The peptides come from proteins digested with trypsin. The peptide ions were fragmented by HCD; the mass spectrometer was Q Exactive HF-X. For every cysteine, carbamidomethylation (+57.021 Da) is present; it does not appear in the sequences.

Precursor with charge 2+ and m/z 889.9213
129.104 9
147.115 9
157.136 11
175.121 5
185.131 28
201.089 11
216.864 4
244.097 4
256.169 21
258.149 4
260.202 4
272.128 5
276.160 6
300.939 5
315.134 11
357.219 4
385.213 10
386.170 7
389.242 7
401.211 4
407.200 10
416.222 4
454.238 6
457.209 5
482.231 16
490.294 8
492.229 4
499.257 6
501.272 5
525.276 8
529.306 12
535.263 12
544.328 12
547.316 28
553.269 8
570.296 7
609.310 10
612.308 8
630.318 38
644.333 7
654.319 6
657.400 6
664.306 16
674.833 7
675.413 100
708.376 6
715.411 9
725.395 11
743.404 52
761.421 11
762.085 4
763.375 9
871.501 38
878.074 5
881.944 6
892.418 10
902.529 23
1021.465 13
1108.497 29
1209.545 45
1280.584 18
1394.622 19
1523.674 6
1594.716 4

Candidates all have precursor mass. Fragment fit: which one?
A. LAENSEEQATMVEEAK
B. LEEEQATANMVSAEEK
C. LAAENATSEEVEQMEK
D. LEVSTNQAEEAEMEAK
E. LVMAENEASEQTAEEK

C

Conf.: 99%
Annotated peaks:
- y1-H2O, 129.104
- y1, 147.115
- a2, 157.136
- b2, 185.131
- b3, 256.169
- y2-H2O, 258.149
- AAE internal, 272.128
- y2, 276.160
- AEN internal, 315.134
- a4, 357.219
- b4, 385.213
- AAEN internal, 386.170
- y3, 407.200
- b5-NH3, 482.231
- b5, 499.257
- y4, 535.263
- b6-NH3, 553.269
- b6, 570.296
- b7-NH3, 654.319
- y5, 664.306
- y6, 763.375
- y7, 892.418
- y8, 1021.465
- y9, 1108.497
- y10, 1209.545
- y11, 1280.584
- y12, 1394.622
- y13, 1523.674
- y14, 1594.716